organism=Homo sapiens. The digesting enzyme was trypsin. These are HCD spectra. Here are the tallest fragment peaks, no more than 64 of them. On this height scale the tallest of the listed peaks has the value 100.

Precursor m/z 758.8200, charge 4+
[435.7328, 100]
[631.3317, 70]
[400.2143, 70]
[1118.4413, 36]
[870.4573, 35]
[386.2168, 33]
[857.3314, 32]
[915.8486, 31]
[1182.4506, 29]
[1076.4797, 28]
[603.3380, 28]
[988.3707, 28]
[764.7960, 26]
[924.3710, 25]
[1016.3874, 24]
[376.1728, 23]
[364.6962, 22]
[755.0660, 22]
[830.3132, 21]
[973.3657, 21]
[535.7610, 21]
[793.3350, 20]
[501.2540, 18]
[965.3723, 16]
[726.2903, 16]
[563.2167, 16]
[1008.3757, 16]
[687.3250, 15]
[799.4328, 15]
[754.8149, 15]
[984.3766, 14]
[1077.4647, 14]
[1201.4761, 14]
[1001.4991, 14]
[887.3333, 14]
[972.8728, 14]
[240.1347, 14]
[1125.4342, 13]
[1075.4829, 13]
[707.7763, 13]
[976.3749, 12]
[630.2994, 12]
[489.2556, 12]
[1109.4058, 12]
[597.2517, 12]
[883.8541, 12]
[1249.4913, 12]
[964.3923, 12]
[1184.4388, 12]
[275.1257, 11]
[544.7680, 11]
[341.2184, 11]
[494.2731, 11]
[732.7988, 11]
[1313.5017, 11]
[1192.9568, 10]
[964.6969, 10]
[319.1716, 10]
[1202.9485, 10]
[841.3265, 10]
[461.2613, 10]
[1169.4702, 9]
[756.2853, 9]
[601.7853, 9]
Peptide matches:
#1 AALTHHPAAMSNGNMNTMGHMMEMM[Oxidation]GSR: 50%
#2 AALTHHPAAMSNGNMNTMGHMMEM[Oxidation]MGSR: 45%
From protein: Cyclic AMP-responsive element-binding protein 5 (CREB5, Q02930)
Neutral mass: 3031.251 Da
Ions assigned for the first candidate: y3 +GSR at 319.1716, y5 +MM[Oxidation] at 597.2517, y6 +E at 726.2903, y7 +M at 857.3314, y8 +M at 988.3707, y9 +H at 1125.4342, y9^2 at 563.2167, y10 +G at 1182.4506, y11 +M at 1313.5017, y12^2 +T at 707.7763, y13^2 +N at 764.7960, y14^2 +M at 830.3132, y15^2 +N at 887.3333, y16^2 +G at 915.8486, y17^2 +N at 972.8728, y18^2 +S at 1016.3874, y22^2 at 1201.4761, b5 at 494.2731, b6 +H at 631.3317, b7^2 +P at 364.6962, b8 +A at 799.4328, b8^2 at 400.2143, b9 +A at 870.4573, b9^2 at 435.7328, b10 +M at 1001.4991, b10^2 at 501.2540, b11^2 +S at 544.7680, b12^2 +N at 601.7853, b13^2 +G at 630.2994, b14^2 +N at 687.3250, b26^3 at 924.3710, y7-CH4SO at 793.3350, y11-CH4SO at 1249.4913, y13-CH4SO^2 at 732.7988, y13-NH3^2 at 756.2853, y16-CH4SO^2 at 883.8541, y22-CH4SO^2 at 1169.4702, y22-NH3^2 at 1192.9568, b11-H2O^2 at 535.7610, a6 at 603.3380, internal PAA at 240.1347, internal HH at 275.1257, internal THH at 376.1728, internal LTHH at 489.2556, y17^2+i at 973.3657